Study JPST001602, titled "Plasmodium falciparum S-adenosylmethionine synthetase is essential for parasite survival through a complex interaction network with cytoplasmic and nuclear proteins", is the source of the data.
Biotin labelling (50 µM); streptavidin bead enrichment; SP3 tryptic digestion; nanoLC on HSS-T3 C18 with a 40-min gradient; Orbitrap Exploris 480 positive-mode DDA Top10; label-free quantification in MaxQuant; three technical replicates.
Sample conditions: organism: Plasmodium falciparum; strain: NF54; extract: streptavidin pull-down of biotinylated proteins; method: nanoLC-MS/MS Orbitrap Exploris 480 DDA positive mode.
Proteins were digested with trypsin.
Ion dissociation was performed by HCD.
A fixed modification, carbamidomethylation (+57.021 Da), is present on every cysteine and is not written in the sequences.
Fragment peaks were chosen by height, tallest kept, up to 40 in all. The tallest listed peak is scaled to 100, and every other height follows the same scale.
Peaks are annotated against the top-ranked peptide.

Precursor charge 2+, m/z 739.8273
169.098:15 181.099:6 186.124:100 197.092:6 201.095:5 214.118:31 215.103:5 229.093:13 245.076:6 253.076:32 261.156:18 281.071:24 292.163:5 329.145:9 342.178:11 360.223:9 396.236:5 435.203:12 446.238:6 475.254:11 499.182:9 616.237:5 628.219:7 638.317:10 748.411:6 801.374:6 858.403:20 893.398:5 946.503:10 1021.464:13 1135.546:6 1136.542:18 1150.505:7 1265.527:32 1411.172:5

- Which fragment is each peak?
  - 186.124: a2
- 197.092: b2-17
- 214.118: b2
- 215.103: internal-VD
- 245.076: internal-DE
- 261.156: y2
- 329.145: b3
- 360.223: y3
- 475.254: y4
- 499.182: internal-GYYD
- 638.317: y5
- 801.374: y6
- 858.403: y7
- 1021.464: y8
- 1150.505: y9
- 1265.527: y10

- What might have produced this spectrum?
  NVDEYGYYDVNK
Estimated confidence: 99%

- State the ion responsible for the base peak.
  m/z 186.124, ion a2, the first 2 residues (NV), charge 1+, minus CO.